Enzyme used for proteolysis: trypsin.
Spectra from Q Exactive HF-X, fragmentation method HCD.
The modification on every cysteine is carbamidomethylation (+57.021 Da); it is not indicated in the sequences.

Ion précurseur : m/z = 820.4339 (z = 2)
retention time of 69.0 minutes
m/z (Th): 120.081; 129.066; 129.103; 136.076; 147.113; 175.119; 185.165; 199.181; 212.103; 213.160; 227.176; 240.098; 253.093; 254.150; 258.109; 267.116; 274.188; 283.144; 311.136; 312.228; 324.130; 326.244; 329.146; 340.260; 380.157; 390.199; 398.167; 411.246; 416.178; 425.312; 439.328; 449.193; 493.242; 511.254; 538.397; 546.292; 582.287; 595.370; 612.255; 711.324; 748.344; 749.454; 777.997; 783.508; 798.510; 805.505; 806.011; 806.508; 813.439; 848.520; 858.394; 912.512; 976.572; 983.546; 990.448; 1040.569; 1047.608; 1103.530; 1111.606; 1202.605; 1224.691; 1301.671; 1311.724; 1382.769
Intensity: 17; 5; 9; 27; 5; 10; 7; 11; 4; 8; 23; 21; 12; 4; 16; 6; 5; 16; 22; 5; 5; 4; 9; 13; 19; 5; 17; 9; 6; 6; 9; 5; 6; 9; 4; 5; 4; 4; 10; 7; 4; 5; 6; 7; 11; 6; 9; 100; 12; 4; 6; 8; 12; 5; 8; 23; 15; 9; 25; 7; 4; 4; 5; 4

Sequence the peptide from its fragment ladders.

A neutral mass of 1638.853 Da follows from the precursor at m/z 820.4339 with charge 2+.

Take water plus a proton (19.018) as the start and read the y series from the C-terminus:
y1 175.119: +156.101 = R
y2 274.188: +99.069 = V
y3 411.246: +137.058 = H
y5 595.370: +184.124 = a gap that could be A + L/I
y7 813.439: +218.069 = a gap that could be A + M(+15.99), or M + S
y8 912.512: +99.073 = V
y9 983.546: +71.034 = A
y10 1040.569: +57.023 = G
y11 1111.606: +71.037 = A
y12 1224.691: +113.085 = L/I
y13 1311.724: +87.033 = S
y14 1382.769: +71.045 = A
From the last y ion up to MH+: 257.09 = a gap that could be C(+57.02) + P, or E + Q

We read the b series from the N-terminus, starting from a proton (1.007):
b2 258.109: +257.102 = a gap that could be A + W, or C(+57.02) + P, or E + Q
b3 329.146: +71.037 = A
b4 416.178: +87.032 = S

Result: <gap 257.102>ASLAGAV<gap 218.069><gap 184.124>HVR, incomplete where a mass is shown. Any L could be I.

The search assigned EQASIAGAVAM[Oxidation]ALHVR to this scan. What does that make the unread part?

EQ accounts for the 257.102 gap (calc. 257.101).
AM[Oxidation] accounts for the 218.069 gap (calc. 218.073).
AL accounts for the 184.124 gap (calc. 184.121).
Total: 1638.851 Da calculated, 1638.853 Da from the precursor.

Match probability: 99%
Annotated peaks:
mz,ion
175.12,y1
274.19,y2
411.25,y3
595.37,y5
813.44,y7
912.51,y8
983.55,y9
1040.57,y10
1111.61,y11
1224.69,y12
1311.72,y13
1382.77,y14
258.11,b2
329.15,b3
416.18,b4
976.57,y10-CH4SO
1047.61,y11-CH4SO
240.10,b2-H2O
311.14,b3-H2O
398.17,b4-H2O
511.25,b5-H2O
582.29,b6-H2O
Likely interfering peptide: IIIVVINQSDGVDAGK (2+, m/z 820.97): y1 147.11, b2 227.18, b3 340.26, y4 390.20, b4 439.33, b5 538.40, y6 546.29, y8 748.34, y10 990.45, y11 1103.53, y12 1202.61, y13 1301.67